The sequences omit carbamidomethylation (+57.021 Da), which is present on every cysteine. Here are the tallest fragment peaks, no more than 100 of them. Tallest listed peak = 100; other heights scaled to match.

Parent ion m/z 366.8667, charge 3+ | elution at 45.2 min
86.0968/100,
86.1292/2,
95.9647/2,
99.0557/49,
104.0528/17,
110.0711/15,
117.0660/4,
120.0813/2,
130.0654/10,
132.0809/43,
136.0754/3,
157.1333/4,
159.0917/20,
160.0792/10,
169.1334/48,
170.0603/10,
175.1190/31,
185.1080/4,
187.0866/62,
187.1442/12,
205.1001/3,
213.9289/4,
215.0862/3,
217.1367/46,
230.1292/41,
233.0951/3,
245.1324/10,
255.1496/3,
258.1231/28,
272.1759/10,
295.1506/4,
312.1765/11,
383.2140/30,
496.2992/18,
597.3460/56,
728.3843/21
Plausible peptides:
  AWIMTIAHR (prob. 98%)
Modifications: none
Chemical formula: C50H79N15O11S
Theoretical neutral mass: 1097.5804 Da
Share of listed intensity explained: 62%
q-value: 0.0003
Residues whose order the peaks leave open: A1-W2
Peak identities:
86.0968 → immonium L/I
104.0528 → immonium M
110.0711 → immonium H
159.0917 → immonium W
175.1190 → y1
205.1001 → MT-CO internal
215.0862 → MT-H2O internal
217.1367 → IM-CO internal
230.1292 → a2
233.0951 → MT internal
245.1324 → IM internal
258.1231 → b2
295.1506 → y2-NH3
312.1765 → y2
383.2140 → y3
496.2992 → y4
597.3460 → y5
728.3843 → y6

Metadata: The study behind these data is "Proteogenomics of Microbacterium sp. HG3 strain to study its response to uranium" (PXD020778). The analysed material came from Microbacterium sp. Recorded for this sample: strain: HG3. The protein sample was treated with trypsin for digestion. Instrument | Q Exactive HF.